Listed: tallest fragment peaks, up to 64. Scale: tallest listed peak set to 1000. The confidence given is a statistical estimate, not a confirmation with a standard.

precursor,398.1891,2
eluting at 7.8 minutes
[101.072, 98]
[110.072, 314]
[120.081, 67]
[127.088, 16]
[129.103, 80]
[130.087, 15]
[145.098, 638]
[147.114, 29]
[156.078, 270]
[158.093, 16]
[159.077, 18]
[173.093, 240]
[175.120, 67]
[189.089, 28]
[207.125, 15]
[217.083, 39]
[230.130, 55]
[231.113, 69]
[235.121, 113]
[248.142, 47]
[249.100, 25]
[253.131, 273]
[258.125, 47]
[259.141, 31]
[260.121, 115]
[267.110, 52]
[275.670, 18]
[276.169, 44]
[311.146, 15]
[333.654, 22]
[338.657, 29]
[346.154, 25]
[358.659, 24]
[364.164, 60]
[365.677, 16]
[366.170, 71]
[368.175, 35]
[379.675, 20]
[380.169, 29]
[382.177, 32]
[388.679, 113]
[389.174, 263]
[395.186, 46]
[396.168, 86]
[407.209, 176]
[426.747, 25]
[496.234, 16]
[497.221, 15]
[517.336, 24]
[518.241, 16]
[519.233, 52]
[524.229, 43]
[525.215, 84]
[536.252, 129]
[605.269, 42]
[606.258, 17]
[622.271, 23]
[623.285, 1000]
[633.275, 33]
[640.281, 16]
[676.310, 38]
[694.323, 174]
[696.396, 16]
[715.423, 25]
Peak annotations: 175.120 -> y(1), 276.169 -> y(2), 407.209 -> y(3), 536.252 -> y(4), 623.285 -> y(5), 694.323 -> y(6), 173.093 -> b(2), 158.093 -> y(1)-NH3, 259.141 -> y(2)-NH3, 518.241 -> y(4)-H2O, 605.269 -> y(5)-H2O, 606.258 -> y(5)-NH3, 676.310 -> y(6)-H2O, 338.657 -> y(6)-H2O++, 145.098 -> a(2), 159.077 -> int AS, 189.089 -> int SE-CO, 217.083 -> int SE
Matches:
1. TASEMTR (prob. 99%)
Modified residues: none
Molecular formula: C30H54N10O13S
Explained intensity: 48%
Backbone bonds with an ion: 6 of 6
Protein: Iron-containing alcohol dehydrogenase (GFC01_00315, A0A6N7IMC2)
Position in protein: 146-152

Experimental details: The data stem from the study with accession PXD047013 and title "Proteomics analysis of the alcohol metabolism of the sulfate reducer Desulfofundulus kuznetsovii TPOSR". The specimen is from Desulfofundulus sp. TPOSR. Cell pellets sonicated in Tris-HCl, reduced (DTT), denatured (urea), alkylated (acrylamide), protein aggregation capture on magnetic beads, trypsin digestion, C8 cleanup; nanoLC C18 50 min gradient, Orbitrap Exploris 480 MS/MS, label-free quantification. Sample details: strain: TPOSR (DSM 110707); genome: GCF_011393055.1; material: cells; treatment: methanol (20 mM) as electron donor; time: mid-exponential phase. Proteins were cut into peptides with trypsin. MS2 spectra: HCD, acquired on Orbitrap Exploris 480.